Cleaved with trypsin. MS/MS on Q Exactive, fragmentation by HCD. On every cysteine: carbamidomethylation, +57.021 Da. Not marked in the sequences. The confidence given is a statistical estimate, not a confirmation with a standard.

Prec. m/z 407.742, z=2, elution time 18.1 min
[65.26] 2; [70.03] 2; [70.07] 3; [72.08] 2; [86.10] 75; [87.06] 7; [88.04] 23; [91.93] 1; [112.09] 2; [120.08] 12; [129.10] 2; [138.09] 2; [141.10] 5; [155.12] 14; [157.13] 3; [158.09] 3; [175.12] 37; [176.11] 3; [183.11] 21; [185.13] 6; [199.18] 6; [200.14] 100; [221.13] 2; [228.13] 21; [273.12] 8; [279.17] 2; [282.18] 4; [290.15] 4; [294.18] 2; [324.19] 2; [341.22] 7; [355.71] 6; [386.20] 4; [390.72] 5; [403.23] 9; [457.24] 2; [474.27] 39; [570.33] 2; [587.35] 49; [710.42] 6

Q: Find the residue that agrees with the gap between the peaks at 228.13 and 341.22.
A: The gap amounts to 113.09; the matching residue is leucine or isoleucine (L/I) at residue mass 113.08.

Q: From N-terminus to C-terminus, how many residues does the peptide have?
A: 7 amino acid residues.

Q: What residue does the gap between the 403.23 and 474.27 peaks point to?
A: Measured gap 71.04 versus residue mass 71.04: a match to alanine (A).

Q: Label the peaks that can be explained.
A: y1 +R = 175.12, y2 +D = 290.15, y3 +L = 403.23, y4 +A = 474.27, y5 +L = 587.35, y5++ = 294.18, b2 +NL = 228.13, b3 +L = 341.22, y1-NH3 = 158.09, y2-NH3 = 273.12, y3-NH3 = 386.20, y4-NH3 = 457.24, y5-NH3 = 570.33, b3-NH3 = 324.19, a1 = 87.06, a2 = 200.14, LA-CO internal = 157.13, LA internal = 185.13, L/I immonium = 86.10, D immonium = 88.04, R-NH3 immonium = 112.09

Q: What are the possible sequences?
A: NLLALDR (very strong)